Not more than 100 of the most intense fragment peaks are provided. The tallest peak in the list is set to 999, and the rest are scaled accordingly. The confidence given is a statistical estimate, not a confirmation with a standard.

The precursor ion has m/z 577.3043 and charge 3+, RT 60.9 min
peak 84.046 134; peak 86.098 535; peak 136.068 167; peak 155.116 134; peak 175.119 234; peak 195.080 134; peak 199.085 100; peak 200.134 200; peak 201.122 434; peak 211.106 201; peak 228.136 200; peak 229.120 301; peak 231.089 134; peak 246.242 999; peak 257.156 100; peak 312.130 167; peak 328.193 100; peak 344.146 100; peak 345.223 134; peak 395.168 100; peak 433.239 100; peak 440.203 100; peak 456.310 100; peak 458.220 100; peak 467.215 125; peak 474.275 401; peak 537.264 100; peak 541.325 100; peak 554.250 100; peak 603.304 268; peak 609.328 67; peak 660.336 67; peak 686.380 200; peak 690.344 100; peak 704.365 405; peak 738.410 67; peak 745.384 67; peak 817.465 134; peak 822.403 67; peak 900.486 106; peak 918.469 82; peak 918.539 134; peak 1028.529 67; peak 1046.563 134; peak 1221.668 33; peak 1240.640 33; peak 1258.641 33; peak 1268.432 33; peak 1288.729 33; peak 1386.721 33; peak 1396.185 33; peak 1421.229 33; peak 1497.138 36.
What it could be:
#1 NLDLDLQTLTEEAVR (99%)
Elemental formula: C73H124N20O28; Theoretical neutral mass: 1728.8894 Da; Precursor error: +1.0 ppm; Explained intensity: 51%; Bonds covered: 9 of 14; Precursor neutral mass: 1728.891 Da
Peak annotations:
  84.046 immonium E-18
  86.098 immonium L/I
  175.119 y1
  200.134 a2
  211.106 b2-17
  228.136 b2
  229.120 y4-17^2
  257.156 y2-17
  328.193 y3-17
  344.146 DLD internal
  345.223 y3
  474.275 y4
  554.250 b5-17
  603.304 y5
  686.380 y6-18
  704.365 y6
  817.465 y7
  900.486 y8-18
  918.469 y8
  1028.529 y9-18
  1046.563 y9

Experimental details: Enzymatic digestion was performed using trypsin.